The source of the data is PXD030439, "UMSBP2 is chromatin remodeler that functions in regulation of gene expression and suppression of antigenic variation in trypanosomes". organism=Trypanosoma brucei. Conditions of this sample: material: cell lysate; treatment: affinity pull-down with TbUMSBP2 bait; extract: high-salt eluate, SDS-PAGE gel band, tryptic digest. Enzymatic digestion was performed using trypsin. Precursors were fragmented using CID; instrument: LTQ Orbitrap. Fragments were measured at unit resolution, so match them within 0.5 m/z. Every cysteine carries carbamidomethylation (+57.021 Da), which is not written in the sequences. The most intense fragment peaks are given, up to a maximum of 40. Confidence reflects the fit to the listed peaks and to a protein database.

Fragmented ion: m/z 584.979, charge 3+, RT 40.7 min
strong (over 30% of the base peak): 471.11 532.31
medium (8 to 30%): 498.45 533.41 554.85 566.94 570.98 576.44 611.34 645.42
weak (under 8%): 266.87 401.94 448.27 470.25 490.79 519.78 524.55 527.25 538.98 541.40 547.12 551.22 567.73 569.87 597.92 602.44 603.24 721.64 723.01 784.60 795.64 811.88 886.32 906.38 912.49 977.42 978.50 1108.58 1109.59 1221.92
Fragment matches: 532.31 y_4, 266.87 y_4++, 645.42 y_5 +I, 498.45 b_9++, 1108.58 b_10 +L, 554.85 b_10++, 611.34 b_11++ +I, 977.42 b_9-H2O, 978.50 b_9-NH3, 602.44 b_11-H2O++, 533.41 y_4 iso1, 1109.59 b_10 iso1
Rank 1: LQADHALMDLIPM[Oxidation]LR
Conf.: 60%
Next best: none